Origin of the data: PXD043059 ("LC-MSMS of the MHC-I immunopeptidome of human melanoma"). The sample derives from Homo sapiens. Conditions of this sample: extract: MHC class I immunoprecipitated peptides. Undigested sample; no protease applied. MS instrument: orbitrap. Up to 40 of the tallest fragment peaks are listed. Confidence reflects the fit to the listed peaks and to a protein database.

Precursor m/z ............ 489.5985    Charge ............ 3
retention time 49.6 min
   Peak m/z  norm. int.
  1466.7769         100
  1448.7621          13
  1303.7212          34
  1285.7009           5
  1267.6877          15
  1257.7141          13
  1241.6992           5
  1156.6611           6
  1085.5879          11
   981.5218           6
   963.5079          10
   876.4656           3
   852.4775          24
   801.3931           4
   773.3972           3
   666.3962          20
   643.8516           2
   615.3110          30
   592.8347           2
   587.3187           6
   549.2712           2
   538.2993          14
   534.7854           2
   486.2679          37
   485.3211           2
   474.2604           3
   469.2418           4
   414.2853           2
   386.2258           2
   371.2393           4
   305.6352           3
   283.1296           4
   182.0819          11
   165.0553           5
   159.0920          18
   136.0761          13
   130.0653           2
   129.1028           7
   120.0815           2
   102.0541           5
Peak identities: y1 +Y (182.0819) | y2 +T (283.1296) | y4 +RV (538.2993) | y5 +K (666.3962) | y6 +W (852.4775) | y7 +E (981.5218) | b3 +RTL (371.2393) | b4 +D (486.2679) | b5 +E (615.3110) | b6 +W (801.3931) | b8 +KR (1085.5879) | b9^2 +V (592.8347) | b10 +T (1285.7009) | y7-H2O (963.5079) | b4-NH3 (469.2418) | b8-NH3^2 (534.7854) | b10-H2O (1267.6877) | a5 (587.3187) | a6 (773.3972) | a10 (1257.7141) | parent (1466.7769) | int. KRVT (485.3211) | imm. E (102.0541) | imm. Y (136.0761) | imm. W (159.0920)
Best candidate: RTLDEWKRVTY (0.99)
Mods: none
Elemental formula: C66H103N19O19
Intensity explained: 80%
Backbone bonds with an ion: 8 of 10
Protein: Mitogen-activated protein kinase 12 (MAPK12, P53778)
Residues: 335-345
Taxon: Homo sapiens